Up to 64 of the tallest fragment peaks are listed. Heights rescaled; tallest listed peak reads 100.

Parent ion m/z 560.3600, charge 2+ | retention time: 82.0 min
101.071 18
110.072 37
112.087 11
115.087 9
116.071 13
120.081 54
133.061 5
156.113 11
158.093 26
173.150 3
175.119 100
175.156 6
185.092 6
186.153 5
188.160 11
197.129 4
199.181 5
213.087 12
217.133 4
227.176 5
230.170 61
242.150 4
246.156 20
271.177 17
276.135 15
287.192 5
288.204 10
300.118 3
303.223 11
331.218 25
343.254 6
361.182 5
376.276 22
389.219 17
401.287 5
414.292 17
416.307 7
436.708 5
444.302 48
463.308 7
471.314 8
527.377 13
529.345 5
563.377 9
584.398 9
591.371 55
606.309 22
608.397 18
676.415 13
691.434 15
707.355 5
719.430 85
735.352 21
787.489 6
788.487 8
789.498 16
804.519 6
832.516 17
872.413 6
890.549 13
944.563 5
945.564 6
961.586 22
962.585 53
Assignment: (tmt)-TLFQLLR
Conf.: secure
Also possible: none close
Chemical formula: C50[13C]4H91N12[15N]O12; Theoretical neutral mass: 1118.7015 Da; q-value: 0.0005
Ions assigned: 175.119 [y1], 719.430 [b4], 230.170 [whole tag], 591.371 [b3], 120.081 [immonium F], 444.302 [b2], 158.093 [y1-NH3], 331.218 [b1], 101.071 [immonium Q], 389.219 [internal LFQ], 832.516 [b5], 271.177 [y2-NH3], 789.498 [y6], 691.434 [a4], 276.135 [internal FQ], 676.415 [y5], 303.223 [a1], 112.087 [immonium R-NH3], 288.204 [y2], 563.377 [a3], 416.307 [a2], 804.519 [a5], 199.181 [internal LL-CO], 227.176 [internal LL], 529.345 [y4], 401.287 [y3], 242.150 [internal QL]

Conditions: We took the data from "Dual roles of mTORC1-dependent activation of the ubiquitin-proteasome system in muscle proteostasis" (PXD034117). The sample was sourced from Mus musculus. Proteomics of mouse muscle with chronic mTORC1 stimulation through muscle-specific Tsc1 deletion, with or without PKB/Akt stimulation, compared with controls. The study tests how mTORC1 drives ubiquitin-proteasome system stimulation and muscle atrophy. Recorded for this sample: material: skeletal muscle. The proteins were cleaved with trypsin. For these measurements the instrument was Q Exactive HF.